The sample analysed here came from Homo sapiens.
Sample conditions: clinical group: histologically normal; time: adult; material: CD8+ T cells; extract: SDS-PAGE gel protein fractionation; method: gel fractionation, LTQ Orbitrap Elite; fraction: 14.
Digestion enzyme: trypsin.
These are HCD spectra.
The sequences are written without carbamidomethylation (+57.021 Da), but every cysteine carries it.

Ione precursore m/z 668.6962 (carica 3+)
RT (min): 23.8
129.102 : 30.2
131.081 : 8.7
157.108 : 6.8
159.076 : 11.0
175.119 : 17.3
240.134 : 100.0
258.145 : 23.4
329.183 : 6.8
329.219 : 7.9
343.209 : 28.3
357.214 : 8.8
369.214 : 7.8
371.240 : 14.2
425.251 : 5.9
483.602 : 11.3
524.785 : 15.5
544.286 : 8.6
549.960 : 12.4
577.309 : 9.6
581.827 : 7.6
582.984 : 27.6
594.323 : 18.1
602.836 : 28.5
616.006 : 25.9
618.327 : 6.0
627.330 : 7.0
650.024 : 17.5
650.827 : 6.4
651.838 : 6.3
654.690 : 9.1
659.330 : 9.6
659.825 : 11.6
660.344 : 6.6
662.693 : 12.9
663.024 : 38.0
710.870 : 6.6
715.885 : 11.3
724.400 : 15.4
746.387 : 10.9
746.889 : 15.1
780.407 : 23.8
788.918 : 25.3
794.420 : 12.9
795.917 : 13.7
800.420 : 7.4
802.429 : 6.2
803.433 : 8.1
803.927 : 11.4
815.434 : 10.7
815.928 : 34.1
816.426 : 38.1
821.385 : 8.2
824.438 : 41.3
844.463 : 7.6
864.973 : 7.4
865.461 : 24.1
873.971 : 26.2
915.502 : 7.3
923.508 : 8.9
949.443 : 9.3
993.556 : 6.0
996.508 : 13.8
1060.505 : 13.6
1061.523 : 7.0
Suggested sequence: GTVVAEKDRPHEGTRPVR
Match probability: 99%
Elemental formula: C84H142N30O27
Monoisotopic mass: 2003.0661 Da
Precursor mass error: +0.3 ppm
Intensity explained: 68%
Observed mass: 2003.067 Da
Stretches of unproven order: G1-T2, K7-D8, P10-E12, G13-R15, P16-V17
Matched peaks:
  240.134 b3-H2O
  824.438 y14 2+
  816.426 y14-NH3 2+ isotope
  663.024 parent-NH3 3+
  815.928 y14-NH3 2+
  602.836 y10 2+
  343.209 y6 2+
  582.984 y15 3+
  873.971 y15 2+
  616.006 y16 3+
  788.918 y13 2+
  865.461 y15-NH3 2+
  780.407 y13-NH3 2+
  258.145 b3
  594.323 y10-NH3 2+
  175.119 y1
  524.785 y9 2+
  724.400 y12 2+
  371.240 y3
  662.693 parent-H2O 3+
  715.885 y12-NH3 2+
  159.076 b2
  815.434 y14-H2O 2+
  923.508 y16 2+
  357.214 b4
  131.081 a2
  329.219 a4
  800.420 b8
  864.973 y15-H2O 2+
  329.183 int. AEK
  157.108 y1-H2O
  660.344 b12 2+